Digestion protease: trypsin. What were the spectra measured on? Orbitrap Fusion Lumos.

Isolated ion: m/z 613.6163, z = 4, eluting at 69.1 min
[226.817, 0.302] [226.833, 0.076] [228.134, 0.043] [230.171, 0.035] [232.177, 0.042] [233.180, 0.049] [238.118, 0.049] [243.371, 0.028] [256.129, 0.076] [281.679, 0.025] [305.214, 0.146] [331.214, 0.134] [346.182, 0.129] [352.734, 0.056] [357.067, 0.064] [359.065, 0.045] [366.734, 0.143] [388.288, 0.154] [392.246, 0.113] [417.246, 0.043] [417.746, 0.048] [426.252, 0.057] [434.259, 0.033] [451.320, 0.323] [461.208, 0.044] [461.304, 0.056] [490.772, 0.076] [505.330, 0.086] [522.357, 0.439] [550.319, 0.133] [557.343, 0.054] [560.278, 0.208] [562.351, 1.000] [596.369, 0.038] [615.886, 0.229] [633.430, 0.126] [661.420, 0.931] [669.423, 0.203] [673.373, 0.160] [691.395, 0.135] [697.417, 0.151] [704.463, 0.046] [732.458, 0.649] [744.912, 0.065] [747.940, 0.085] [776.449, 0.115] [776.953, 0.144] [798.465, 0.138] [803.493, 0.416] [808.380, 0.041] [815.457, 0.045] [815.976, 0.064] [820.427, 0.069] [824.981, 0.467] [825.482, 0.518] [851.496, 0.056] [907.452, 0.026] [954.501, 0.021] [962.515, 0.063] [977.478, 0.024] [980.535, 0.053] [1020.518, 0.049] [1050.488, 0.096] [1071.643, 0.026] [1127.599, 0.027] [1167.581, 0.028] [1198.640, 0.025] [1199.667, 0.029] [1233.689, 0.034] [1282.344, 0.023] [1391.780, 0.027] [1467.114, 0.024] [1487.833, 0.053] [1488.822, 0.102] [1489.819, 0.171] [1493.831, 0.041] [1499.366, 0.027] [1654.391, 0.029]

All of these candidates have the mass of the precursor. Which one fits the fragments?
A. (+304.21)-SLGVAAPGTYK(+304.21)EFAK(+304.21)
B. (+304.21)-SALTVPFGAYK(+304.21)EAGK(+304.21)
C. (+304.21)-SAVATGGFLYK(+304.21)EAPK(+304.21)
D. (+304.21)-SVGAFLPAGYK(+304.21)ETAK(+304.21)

A, peptide (+304.21)-SLGVAAPGTYK(+304.21)EFAK(+304.21).

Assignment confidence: very strong, 99%
Annotation: {"228.134": "internal-GVA", "238.118": "internal-PGT-H2O", "256.129": "internal-PGT", "305.214": "whole tag", "392.246": "b1", "451.320": "y1", "505.330": "b2", "522.357": "y2", "550.319": "y9(3+)", "562.351": "b3", "596.369": "internal-YK(+304.21)", "615.886": "y5(2+)", "661.420": "b4", "669.423": "y3", "697.417": "y6(2+)", "704.463": "a5", "732.458": "b5", "747.940": "y7(2+)", "776.449": "y8(2+)", "776.953": "y8(2+) isotope", "798.465": "y4", "803.493": "b6", "815.976": "y9-H2O(2+)", "824.981": "y9(2+)", "825.482": "y9(2+) isotope", "851.496": "y10-H2O(2+)", "980.535": "internal-PGTYK(+304.21)E"}